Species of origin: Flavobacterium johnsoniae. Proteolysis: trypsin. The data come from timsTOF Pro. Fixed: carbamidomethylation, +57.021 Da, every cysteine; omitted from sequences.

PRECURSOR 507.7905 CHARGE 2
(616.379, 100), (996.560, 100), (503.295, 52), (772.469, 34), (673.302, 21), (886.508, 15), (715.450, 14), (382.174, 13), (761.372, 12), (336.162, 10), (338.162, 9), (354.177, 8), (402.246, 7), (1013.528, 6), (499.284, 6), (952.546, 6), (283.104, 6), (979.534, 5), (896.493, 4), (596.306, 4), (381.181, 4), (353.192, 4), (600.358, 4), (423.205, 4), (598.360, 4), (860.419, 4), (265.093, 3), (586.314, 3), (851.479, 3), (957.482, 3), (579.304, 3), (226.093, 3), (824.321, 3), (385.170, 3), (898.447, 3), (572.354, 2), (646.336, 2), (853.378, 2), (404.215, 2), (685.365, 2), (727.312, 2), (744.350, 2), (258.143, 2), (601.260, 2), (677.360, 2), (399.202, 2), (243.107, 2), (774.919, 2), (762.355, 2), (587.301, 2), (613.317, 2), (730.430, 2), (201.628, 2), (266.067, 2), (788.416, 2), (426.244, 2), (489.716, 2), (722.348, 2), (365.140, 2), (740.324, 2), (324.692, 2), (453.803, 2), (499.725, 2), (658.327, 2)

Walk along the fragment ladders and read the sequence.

Since the precursor at m/z 507.7905 has charge 2+, its neutral mass is 1013.566 Da.

In the y series, reading runs from the C-terminus and begins at water plus a proton (19.018):
y(n) 402.246: +383.228 = an unassigned stretch
y(n) 503.295: +101.049 = T
y(n) 616.379: +113.084 = L/I
y(n) 715.450: +99.071 = V
y(n) 772.469: +57.019 = G
y(n) 886.508: +114.039 = N
The whole peptide (MH+) lies 128.07 above the last y ion, matching Q

The b series goes from the N-terminus, and its starting value is a proton (1.007):
b2 243.107: +242.100 = maybe N + Q; order not shown
b(n) 399.202: +156.095 = maybe R, or G + V; order not shown

Combined: QNGVLT{383.228}. These steps give only the mass of each gap. Leu and Ile weigh the same, so both are written L.

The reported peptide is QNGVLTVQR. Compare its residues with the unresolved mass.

383.228 = VQR (calculated 383.228)
Whole peptide: calculated 1013.562 Da, measured 1013.566.

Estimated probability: 99%
Peak annotations: 243.107 b2, 283.104 b3-NH3, 382.174 b4-NH3, 399.202 b4, 402.246 y3, 499.284 parent-NH3^2, 503.295 y4, 596.306 b6-NH3, 598.360 y5-H2O, 616.379 y5, 715.450 y6, 772.469 y7, 886.508 y8